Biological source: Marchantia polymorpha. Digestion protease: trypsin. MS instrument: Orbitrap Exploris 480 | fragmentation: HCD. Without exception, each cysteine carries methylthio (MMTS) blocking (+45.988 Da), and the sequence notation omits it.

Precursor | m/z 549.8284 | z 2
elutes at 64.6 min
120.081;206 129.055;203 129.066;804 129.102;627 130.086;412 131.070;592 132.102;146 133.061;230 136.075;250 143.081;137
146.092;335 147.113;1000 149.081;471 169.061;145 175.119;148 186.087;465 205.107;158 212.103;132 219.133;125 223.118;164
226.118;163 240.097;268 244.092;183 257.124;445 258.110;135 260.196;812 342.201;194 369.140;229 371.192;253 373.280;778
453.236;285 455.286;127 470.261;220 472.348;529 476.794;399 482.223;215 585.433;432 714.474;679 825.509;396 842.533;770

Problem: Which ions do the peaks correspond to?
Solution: 147.11 (y1), 260.20 (y2), 373.28 (y3), 472.35 (y4), 585.43 (y5), 714.47 (y6), 842.53 (y7), 129.07 (b2), 257.12 (b3), 129.10 (y1-H2O), 130.09 (y1-NH3), 825.51 (y7-NH3), 476.79 (y8-H2O²⁺), 240.10 (b3-NH3), 186.09 (internal GQ), 258.11 (internal QE), 342.20 (internal ELV), 371.19 (internal QEL), 455.29 (internal ELVI), 470.26 (internal QELV)

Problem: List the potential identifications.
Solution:
  AGQQELVILK (prob. 99%)

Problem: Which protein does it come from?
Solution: Serine/threonine-protein kinase PRP4 homolog (AXG93_2528s1730, A0A176WNW4), residues 994 to 1003 (shared; other genes: 1).

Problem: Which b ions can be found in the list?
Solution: b2 and b3.

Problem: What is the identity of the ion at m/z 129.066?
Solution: The ion observed at m/z 129.066 is b2. It represents the first 2 residues (AG), charge 1+.